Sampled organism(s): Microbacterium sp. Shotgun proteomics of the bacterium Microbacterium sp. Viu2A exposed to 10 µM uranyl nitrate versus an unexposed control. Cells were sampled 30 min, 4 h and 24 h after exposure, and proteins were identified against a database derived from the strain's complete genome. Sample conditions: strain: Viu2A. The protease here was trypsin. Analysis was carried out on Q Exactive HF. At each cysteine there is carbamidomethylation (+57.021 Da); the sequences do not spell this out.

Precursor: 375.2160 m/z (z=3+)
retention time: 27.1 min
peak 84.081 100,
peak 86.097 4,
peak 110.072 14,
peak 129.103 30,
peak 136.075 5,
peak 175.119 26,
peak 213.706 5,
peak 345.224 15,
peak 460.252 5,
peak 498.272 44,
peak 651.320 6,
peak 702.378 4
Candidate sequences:
1. KHRIEDAVR - very strong
Monoisotopic mass: 1122.6258 Da | Precursor error: +0.3 ppm | Matched intensity: 82% | Bonds covered: 5 of 8 | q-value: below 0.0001 | Precursor neutral mass: 1122.626 Da | Order taken from the database: H2-R3, I4-E5, A7-V8
Matched peaks:
  175.119 y1
  345.224 y3
  460.252 y4
  702.378 y6
  498.272 y8 2+
  84.081 immonium K-NH3
  86.097 immonium L/I
  110.072 immonium H